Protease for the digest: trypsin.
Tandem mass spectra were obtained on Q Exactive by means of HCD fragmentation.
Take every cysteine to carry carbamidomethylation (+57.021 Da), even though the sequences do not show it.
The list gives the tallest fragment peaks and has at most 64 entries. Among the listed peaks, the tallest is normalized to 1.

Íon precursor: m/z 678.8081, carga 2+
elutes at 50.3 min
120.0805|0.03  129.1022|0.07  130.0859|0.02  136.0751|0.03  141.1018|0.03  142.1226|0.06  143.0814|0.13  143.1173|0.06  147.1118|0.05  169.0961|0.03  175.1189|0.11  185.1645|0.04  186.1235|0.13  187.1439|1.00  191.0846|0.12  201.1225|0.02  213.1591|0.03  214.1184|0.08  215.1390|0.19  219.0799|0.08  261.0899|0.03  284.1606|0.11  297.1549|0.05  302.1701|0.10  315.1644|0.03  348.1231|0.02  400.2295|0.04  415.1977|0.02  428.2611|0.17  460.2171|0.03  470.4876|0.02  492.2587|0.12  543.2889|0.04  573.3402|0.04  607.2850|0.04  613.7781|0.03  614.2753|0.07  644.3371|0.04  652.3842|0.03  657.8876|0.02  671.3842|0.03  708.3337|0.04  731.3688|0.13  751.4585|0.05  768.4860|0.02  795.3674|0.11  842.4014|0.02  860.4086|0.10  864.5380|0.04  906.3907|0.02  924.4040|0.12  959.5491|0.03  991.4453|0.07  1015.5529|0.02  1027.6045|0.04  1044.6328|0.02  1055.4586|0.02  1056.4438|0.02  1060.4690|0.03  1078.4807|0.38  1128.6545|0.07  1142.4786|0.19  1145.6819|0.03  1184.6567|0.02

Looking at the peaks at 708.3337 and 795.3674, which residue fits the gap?
The residue matching the gap of 87.0337 is serine (S), residue mass 87.0320.

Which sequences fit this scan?
  TISMESTDGLM(ox)R (99%)

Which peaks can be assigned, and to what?
| m/z | ion |
|---|---|
| 175.1189 | y1 |
| 187.1439 | a2 |
| 191.0846 | internal SM-CO |
| 201.1225 | internal IS |
| 215.1390 | b2 |
| 219.0799 | internal SM |
| 261.0899 | internal ME |
| 284.1606 | b3-H2O |
| 302.1701 | b3 |
| 348.1231 | internal SME |
| 415.1977 | b4-H2O |
| 428.2611 | y4-CH4SO |
| 492.2587 | y4 |
| 543.2889 | y5-CH4SO |
| 607.2850 | y5 |
| 644.3371 | y6-CH4SO |
| 708.3337 | y6 |
| 731.3688 | y7-CH4SO |
| 795.3674 | y7 |
| 860.4086 | y8-CH4SO |
| 906.3907 | y8-H2O |
| 924.4040 | y8 |
| 991.4453 | y9-CH4SO |
| 1078.4807 | y10-CH4SO |
| 1142.4786 | y10 |

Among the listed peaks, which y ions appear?
y1, y4, y5, y6, y7, y8 and y10.

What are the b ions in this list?
b2 and b3.

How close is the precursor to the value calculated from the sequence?
The deviation from the calculated m/z of 678.8103 is -3.3 ppm.